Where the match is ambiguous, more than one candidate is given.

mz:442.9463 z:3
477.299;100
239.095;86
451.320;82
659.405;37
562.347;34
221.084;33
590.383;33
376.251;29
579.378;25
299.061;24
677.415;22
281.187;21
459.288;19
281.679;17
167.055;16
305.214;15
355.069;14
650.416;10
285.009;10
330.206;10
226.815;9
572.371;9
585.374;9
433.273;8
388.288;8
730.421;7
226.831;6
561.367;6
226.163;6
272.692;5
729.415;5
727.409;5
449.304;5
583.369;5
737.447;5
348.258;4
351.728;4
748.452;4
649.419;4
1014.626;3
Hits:
  [+304.2071]-ATISAQK[+304.2071]	99%
Calculated monoisotopic mass: 1325.8164 Da
Mass error: +0.5 ppm
Intensity explained: 62%
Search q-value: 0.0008
Taxon: Bdellovibrio bacteriovorus
Order not shown by the fragments: none
Peak assignments:
  226.163 y1(2+)
  281.679 y2-17(2+)
  305.214 intact tag
  348.258 a1
  376.251 b1
  449.304 a2
  451.320 y1
  459.288 b2-18
  477.299 b2
  561.367 y2-18
  562.347 y2-17
  572.371 b3-18
  579.378 y2
  590.383 b3
  649.419 a4
  650.416 y3
  659.405 b4-18
  677.415 b4
  737.447 y4
  748.452 b5

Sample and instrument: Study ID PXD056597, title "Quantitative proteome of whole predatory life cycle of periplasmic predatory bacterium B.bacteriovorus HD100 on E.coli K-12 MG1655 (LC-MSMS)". Sample organism: Bdellovibrio bacteriovorus HD100. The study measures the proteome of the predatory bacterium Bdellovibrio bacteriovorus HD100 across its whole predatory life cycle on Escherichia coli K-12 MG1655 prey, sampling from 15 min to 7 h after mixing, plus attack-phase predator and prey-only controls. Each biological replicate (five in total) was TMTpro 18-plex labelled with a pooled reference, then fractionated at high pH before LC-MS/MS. Conditions of this sample: strain: HD100 and K-12 MG1655; material: cell pellet; genotype: wild type; medium: Ca/HEPES buffer. The protease used was trypsin. Spectra were acquired on Orbitrap Fusion Lumos.